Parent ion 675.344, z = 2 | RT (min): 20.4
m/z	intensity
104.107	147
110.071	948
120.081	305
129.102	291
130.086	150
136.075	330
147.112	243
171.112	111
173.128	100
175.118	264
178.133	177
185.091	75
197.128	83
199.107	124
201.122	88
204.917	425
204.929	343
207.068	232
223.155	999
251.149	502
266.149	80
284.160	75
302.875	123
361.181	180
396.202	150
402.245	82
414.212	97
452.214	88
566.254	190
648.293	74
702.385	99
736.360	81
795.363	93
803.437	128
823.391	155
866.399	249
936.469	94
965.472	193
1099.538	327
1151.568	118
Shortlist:
- HIYLSGINSW[Dioxidation]K (0.90)
Modifications: dioxidation on W10 | Calculated monoisotopic mass: 1348.6775 Da | Share of listed intensity explained: 57% | Bond coverage: 7 of 10 | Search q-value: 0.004 | From protein: Carnitine O-palmitoyltransferase 1, muscle isoform (Cpt1b, Q924X2) | Residues: 30-40 | Organism: Mus musculus | Order not shown by the fragments: H1-I2, G6-I7, S9-W10
Interpreted peaks: 147.112 = y1, 452.214 = y3, 566.254 = y4, 736.360 = y6, 823.391 = y7, 936.469 = y8, 1099.538 = y9, 251.149 = b2, 414.212 = b3, 129.102 = y1-H2O, 130.086 = y1-NH3, 396.202 = b3-H2O, 223.155 = a2, 171.112 = internal GI, 173.128 = internal LS-CO, 201.122 = internal LS, 110.071 = imm(H), 136.075 = imm(Y)

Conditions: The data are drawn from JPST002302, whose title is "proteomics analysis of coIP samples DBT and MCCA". Sampled organism(s): Mus musculus. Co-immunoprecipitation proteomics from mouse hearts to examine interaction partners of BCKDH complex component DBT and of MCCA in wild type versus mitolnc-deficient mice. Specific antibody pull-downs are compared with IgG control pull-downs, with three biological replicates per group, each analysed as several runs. Conditions of this sample: genotype: wild type; treatment: anti-MCCA antibody pull-down. enzyme=trypsin. Fragmentation: HCD; instrument: Q Exactive.